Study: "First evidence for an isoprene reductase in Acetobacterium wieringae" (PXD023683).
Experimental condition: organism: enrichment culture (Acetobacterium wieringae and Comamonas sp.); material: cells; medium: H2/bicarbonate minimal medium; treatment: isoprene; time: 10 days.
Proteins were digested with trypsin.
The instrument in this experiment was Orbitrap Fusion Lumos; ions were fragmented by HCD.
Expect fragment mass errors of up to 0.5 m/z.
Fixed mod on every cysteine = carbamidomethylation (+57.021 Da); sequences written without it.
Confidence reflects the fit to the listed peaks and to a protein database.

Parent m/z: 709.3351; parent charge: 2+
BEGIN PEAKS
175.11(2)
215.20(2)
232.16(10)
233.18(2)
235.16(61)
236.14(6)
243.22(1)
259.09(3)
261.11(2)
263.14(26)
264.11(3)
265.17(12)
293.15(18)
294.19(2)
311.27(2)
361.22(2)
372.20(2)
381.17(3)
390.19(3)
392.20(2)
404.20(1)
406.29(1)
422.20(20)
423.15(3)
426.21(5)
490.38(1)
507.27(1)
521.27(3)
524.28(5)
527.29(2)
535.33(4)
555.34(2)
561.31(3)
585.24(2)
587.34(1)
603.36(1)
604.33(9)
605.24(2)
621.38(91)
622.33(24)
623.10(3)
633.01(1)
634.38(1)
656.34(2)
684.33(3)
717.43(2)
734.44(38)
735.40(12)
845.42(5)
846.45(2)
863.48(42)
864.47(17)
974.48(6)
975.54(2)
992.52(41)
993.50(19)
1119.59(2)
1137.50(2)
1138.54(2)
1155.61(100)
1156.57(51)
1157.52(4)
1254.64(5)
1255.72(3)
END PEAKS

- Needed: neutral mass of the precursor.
  1416.656 Da. Working: subtract the proton mass 1.00728 from the m/z, then multiply by 2.

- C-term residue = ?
  The residue is arginine (R).

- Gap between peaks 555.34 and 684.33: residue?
  The gap amounts to 128.99; the matching residue is glutamate (E) at residue mass 129.04.

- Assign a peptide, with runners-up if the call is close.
  - YVYEELPYEGR: near certain, 99%

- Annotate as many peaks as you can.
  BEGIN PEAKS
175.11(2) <y1>
215.20(2) <?>
232.16(10) <y2>
233.18(2) <?>
235.16(61) <a2>
236.14(6) <?>
243.22(1) <?>
259.09(3) <?>
261.11(2) <?>
263.14(26) <b2>
264.11(3) <?>
265.17(12) <?>
293.15(18) <?>
294.19(2) <?>
311.27(2) <y5^2>
361.22(2) <y3>
372.20(2) <?>
381.17(3) <?>
390.19(3) <?>
392.20(2) <?>
404.20(1) <?>
406.29(1) <?>
422.20(20) <?>
423.15(3) <?>
426.21(5) <b3>
490.38(1) <?>
507.27(1) <?>
521.27(3) <?>
524.28(5) <y4>
527.29(2) <?>
535.33(4) <?>
555.34(2) <b4>
561.31(3) <?>
585.24(2) <?>
587.34(1) <?>
603.36(1) <y5-H2O>
604.33(9) <y5-NH3>
605.24(2) <y5-NH3+i>
621.38(91) <y5>
622.33(24) <y5+i>
623.10(3) <?>
633.01(1) <?>
634.38(1) <?>
656.34(2) <?>
684.33(3) <b5>
717.43(2) <?>
734.44(38) <y6>
735.40(12) <y6+i>
845.42(5) <y7-H2O>
846.45(2) <?>
863.48(42) <y7>
864.47(17) <y7+i>
974.48(6) <y8-H2O>
975.54(2) <?>
992.52(41) <y8>
993.50(19) <y8+i>
1119.59(2) <?>
1137.50(2) <y9-H2O>
1138.54(2) <?>
1155.61(100) <y9>
1156.57(51) <y9+i>
1157.52(4) <?>
1254.64(5) <y10>
1255.72(3) <y10+i>
END PEAKS

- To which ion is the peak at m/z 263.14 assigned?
  The ion b2 gives the peak at m/z 263.14; it corresponds to the first 2 residues (YV), charge 1+.

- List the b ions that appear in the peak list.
  b2, b3, b4 and b5.

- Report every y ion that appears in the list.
  y1, y2, y3, y4, y5, y6, y7, y8, y9 and y10.

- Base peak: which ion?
  m/z 1155.61 is due to y9, that is, the last 9 residues (YEELPYEGR), charge 1+.